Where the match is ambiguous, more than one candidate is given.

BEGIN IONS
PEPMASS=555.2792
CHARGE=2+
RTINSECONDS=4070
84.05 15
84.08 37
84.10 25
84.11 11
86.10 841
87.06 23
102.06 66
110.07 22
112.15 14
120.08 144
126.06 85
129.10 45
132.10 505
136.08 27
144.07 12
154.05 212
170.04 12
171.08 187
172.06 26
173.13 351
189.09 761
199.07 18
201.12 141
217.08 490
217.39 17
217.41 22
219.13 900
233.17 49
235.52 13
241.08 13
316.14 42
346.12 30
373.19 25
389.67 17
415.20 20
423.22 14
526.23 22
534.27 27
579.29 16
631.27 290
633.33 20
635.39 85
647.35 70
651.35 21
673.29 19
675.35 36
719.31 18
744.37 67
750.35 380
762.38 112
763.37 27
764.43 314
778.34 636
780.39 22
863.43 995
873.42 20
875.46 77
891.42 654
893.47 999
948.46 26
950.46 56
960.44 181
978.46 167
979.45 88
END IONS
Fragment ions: 132.10 [y1], 219.13 [y2], 635.39 [y5], 764.43 [y6], 893.47 [y7], 217.08 [b2], 346.12 [b3], 631.27 [b5], 316.14 [b5++], 778.34 [b6], 389.67 [b6++], 891.42 [b7], 978.46 [b8], 201.12 [y2-H2O], 875.46 [y7-H2O], 199.07 [b2-H2O], 873.42 [b7-H2O], 960.44 [b8-H2O], 189.09 [a2], 750.35 [a6], 863.43 [a7], 950.46 [a8], 415.20 [int(EER)], 84.05 [imm. E-H2O], 86.10 [imm. L/I], 102.06 [imm. E], 120.08 [imm. F]
Top candidate: SEEERFISI, 99%
Formula: C48H76N12O18
Precursor error: +3.4 ppm
Matched intensity: 83%
Backbone bonds with an ion: 7 of 8
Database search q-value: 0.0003
Organism: Homo sapiens
Neutral mass: 1108.544 Da
Order not shown by the fragments: S1-E2

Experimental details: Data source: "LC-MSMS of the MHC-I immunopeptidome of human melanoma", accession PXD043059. Sample from Homo sapiens. Conditions of this sample: extract: MHC class I immunoprecipitated peptides. The spectra come from peptides that were not subjected to protease digestion. Instrument | orbitrap.